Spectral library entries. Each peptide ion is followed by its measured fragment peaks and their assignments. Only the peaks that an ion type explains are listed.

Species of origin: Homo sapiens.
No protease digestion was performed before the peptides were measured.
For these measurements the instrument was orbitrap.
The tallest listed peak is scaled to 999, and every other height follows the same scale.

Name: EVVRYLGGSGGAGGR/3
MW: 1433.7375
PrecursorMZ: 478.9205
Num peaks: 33
115.051 49 internal-GG
136.076 350 imm Y
145.061 82 internal-GS
158.093 53 y1-NH3
175.120 84 y1
180.604 47 y4++
201.124 273 a2
229.118 52 b2
272.136 89 y3-NH3
289.162 357 y3
300.647 95 y8-H2O++
360.200 219 y4
417.221 408 y5
466.278 607 b4-H2O
474.243 600 y6
484.289 52 b4
561.275 196 y7
618.296 142 y8
629.342 737 b5-H2O
647.354 88 b5
657.307 238 y9-H2O
675.318 602 y9
742.426 272 b6-H2O
760.436 48 b6
799.447 187 b7-H2O
817.455 72 b7
856.468 246 b8-H2O
874.479 121 b8
1089.551 64 y12-H2O
1107.566 195 y12
1188.630 134 y13-H2O
1206.634 999 y13
1305.703 97 y14
P(correct): 0.99

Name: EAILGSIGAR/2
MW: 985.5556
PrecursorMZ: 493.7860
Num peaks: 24
84.045 15 imm E-H2O
86.097 632 imm L/I
102.055 21 a1
171.114 17 internal-LG
173.093 101 a2
173.129 63 internal-SI-CO
175.120 59 y1
183.077 79 b2-H2O
199.181 63 internal-IL-CO
201.087 336 b2
201.124 30 internal-SI
227.176 18 internal-IL
286.152 20 y3-NH3
296.161 71 b3-H2O
303.178 64 y3
314.172 117 b3
409.246 23 b4-H2O
416.263 55 y4
503.294 122 y5
542.304 41 y6-H2O
560.316 999 y6
655.390 16 y7-H2O
673.400 699 y7
786.483 144 y8
P(correct): 0.99

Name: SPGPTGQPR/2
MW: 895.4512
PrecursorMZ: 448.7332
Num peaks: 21
70.066 608 imm P
74.061 44 imm T
84.045 38 imm Q-NH3
127.087 118 internal-PG-CO
155.082 147 internal-PG
157.097 430 a2
175.120 85 y1
185.092 262 b2
224.103 84 b3-H2O
242.114 107 b3
255.146 35 y2-NH3
256.129 29 internal-GPT
270.647 45 y5-H2O++
272.172 106 y2
396.212 39 y8-H2O++
457.253 238 y4
558.300 315 y5
655.352 942 y6
694.367 200 y7-H2O
712.375 999 y7
809.431 635 y8
P(correct): 0.99

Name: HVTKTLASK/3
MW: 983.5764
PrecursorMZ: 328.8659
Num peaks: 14
72.082 214 imm V
74.061 692 y1++
84.081 862 imm K-NH3
86.097 426 imm L/I
110.072 988 imm H
129.103 999 y1-H2O
130.086 229 y1-NH3
147.113 357 y1
234.145 320 y2
237.135 815 b2
305.182 704 y3
418.267 329 y4
519.315 169 y5
567.324 281 b5
P(correct): 0.99

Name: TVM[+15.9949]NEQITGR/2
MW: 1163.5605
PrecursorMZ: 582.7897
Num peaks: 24
84.045 44 imm E-H2O
86.097 45 imm L/I
101.071 79 imm Q
173.129 999 a2
175.120 111 y1
201.124 302 b2
232.141 184 y2
262.086 126 internal-M[+15.9949]N
284.161 52 b3-CH4SO
333.189 391 y3
348.160 91 b3
391.129 83 internal-M[+15.9949]NE
446.274 261 y4
519.188 51 internal-M[+15.9949]NEQ
557.306 73 y5-NH3
574.331 473 y5
685.367 40 y6-H2O
703.376 300 y6
800.393 76 y7-NH3
817.418 765 y7
900.455 777 y8-CH4SO
947.429 189 y8-NH3
964.457 799 y8
999.527 49 y9-CH4SO
P(correct): 0.99